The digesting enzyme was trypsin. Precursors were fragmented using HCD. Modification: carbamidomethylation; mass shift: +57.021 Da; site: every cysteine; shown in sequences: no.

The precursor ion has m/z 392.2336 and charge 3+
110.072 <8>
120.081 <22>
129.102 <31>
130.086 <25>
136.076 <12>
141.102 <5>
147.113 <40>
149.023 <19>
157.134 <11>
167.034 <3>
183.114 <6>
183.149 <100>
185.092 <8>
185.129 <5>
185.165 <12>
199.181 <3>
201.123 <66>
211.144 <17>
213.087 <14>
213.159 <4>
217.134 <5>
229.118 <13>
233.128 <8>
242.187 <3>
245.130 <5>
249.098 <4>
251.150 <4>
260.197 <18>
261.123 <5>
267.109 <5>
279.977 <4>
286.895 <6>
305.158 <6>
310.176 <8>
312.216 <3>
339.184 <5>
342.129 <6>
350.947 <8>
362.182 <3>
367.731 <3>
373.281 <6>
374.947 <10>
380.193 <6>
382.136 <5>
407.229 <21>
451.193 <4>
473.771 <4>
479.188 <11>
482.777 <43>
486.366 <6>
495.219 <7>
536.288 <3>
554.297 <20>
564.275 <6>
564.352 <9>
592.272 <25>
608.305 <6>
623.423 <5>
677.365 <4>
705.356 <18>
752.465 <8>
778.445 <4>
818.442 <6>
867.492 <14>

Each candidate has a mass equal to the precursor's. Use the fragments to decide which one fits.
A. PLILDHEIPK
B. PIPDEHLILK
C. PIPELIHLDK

B, peptide PIPDEHLILK.

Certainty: 0.99
What each peak is: a2 at 183.15 | y8^2 at 482.78 | y1 at 147.11 | y1-H2O at 129.10 | y1-NH3 at 130.09 | int. PDEHL at 592.27 | y2 at 260.20 | int. PDEHLI at 705.36 | b2 at 211.14 | y7 at 867.49 | int. PDEH at 479.19 | Imm-H at 110.07 | y6 at 752.47 | int. DEHL at 495.22 | y4 at 486.37 | int. EHL at 380.19 | y3 at 373.28 | int. PDE at 342.13 | y5 at 623.42 | int. DEH at 382.14 | y8-H2O^2 at 473.77 | y2-H2O at 242.19 | y6-H2O^2 at 367.73 | int. EHL-H2O at 362.18 | y5^2 at 312.22